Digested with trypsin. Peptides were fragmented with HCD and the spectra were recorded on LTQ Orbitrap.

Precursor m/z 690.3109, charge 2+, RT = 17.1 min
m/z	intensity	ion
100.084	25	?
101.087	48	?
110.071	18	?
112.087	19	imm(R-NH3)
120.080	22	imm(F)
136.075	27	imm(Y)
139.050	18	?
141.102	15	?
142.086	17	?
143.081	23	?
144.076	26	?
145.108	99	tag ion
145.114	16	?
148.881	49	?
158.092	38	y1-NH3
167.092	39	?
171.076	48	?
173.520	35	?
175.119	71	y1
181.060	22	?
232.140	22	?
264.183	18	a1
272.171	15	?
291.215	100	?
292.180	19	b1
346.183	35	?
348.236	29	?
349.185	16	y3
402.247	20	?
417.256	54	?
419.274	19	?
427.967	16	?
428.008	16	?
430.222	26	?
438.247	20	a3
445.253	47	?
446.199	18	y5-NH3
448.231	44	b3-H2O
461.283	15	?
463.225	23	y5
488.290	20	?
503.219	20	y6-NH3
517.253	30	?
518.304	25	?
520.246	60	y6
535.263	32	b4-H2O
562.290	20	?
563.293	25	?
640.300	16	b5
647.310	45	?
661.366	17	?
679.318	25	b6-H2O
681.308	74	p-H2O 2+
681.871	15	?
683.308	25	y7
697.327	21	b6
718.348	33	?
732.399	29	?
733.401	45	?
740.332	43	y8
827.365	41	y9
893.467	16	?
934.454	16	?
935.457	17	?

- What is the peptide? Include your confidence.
  [+144.1021]-FSSSSGYGGGSSR, probable

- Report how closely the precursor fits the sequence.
  theoretical_mz=690.3190; error=-11.8 ppm.

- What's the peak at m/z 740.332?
  That's y8 at m/z 740.332, in other words the last 8 residues (GYGGGSSR), charge 1+.